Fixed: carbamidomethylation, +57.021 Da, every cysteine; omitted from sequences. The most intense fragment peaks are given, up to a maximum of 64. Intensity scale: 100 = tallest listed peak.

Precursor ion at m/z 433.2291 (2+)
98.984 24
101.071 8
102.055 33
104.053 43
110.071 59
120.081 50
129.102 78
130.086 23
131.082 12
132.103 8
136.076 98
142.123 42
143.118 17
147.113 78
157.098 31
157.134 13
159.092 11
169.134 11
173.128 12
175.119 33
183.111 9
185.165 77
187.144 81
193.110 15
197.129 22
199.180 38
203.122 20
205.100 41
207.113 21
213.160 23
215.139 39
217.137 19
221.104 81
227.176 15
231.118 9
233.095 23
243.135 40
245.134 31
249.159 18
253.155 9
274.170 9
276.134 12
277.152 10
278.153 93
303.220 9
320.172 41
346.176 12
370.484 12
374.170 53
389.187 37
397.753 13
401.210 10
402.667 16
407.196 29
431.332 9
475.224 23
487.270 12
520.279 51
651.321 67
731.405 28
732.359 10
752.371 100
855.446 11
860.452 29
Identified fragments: {"y1 +K": 147.113, "y2 +M": 278.153, "y3 +E": 407.196, "y4 +L": 520.279, "y5 +M": 651.321, "y6 +T": 752.371, "b2 +IT": 215.139, "b3 +M": 346.176, "y1-H2O": 129.102, "y1-NH3": 130.086, "y3-H2O": 389.187, "b2-H2O": 197.129, "a2": 187.144, "internal-TMLE": 475.224, "imm. E": 102.055, "imm. M": 104.053}
Putative peptide: ITMLEMK (high)
PTMs: none
Elemental formula: C37H68N8O11S2
Calculated monoisotopic mass: 864.4449 Da
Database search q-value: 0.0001
Source protein: Centrosomal protein of 290 kDa (CEP290, O15078)
Protein positions: 1059-1065
Measured neutral mass: 864.444 Da

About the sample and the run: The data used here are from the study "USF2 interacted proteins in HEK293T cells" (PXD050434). Sample organism: Homo sapiens. USF2 was identified as a repressor of lysosomal genes, and this study seeks its co-repressor complex. GFP-tagged USF2 was overexpressed in HEK293T cells and pulled down with GFP-Trap beads, and the co-purified proteins were identified by LC-MS/MS. The sample: strain: HEK293T; material: cells; genotype: overexpression of GFP-USF2; treatment: GFP-Trap pull-down (bait GFP-USF2); extract: GFP-Trap eluate. The protein sample was treated with trypsin for digestion. Fragmentation was carried out by HCD, with Orbitrap Exploris 240 as the instrument.